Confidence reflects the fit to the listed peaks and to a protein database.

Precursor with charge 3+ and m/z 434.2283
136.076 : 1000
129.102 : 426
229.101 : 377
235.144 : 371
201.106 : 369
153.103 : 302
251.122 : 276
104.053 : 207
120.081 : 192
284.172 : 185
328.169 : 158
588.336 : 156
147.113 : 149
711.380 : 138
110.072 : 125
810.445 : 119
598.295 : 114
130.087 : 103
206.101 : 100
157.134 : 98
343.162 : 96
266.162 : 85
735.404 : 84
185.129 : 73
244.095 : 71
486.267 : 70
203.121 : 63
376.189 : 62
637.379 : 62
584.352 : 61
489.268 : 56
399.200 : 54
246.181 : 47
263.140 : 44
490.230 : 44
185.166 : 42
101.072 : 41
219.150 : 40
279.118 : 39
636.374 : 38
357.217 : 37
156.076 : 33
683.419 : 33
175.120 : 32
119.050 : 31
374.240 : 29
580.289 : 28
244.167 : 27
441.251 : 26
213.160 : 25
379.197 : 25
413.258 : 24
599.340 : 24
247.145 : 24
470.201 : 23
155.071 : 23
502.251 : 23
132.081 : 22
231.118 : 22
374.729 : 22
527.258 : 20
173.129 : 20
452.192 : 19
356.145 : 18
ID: VYPMVIAQDHK
Conf.: 0.99
Chemical formula: C59H93N15O16S
Calculated monoisotopic mass: 1299.6645 Da
Error: -1.1 ppm
Matched intensity: 51%
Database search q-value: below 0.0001
Source protein: Phosphoribosylamine--glycine ligase (purD, P12039)
Residues: 204-214
Taxon: Bacillus subtilis
Order not shown by the fragments: V1-Y2, P3-M4
Matched peaks: 147.113 = y1, 284.172 = y2, 399.200 = y3, 527.258 = y4, 598.295 = y5, 711.380 = y6, 810.445 = y7, 263.140 = b2, 129.102 = y1-H2O, 130.087 = y1-NH3, 266.162 = y2-H2O, 580.289 = y5-H2O, 235.144 = a2, 328.169 = internal PMV, 441.251 = internal PMVI, 452.192 = internal AQDH, 101.072 = immonium Q, 104.053 = immonium M, 110.072 = immonium H, 136.076 = immonium Y

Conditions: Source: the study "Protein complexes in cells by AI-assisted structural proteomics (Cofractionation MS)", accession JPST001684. The analysed material came from Bacillus subtilis subsp. subtilis str. 168. Conditions of this sample: strain: 168. Enzymatic digestion was performed using trypsin. For these measurements the instrument was Q Exactive.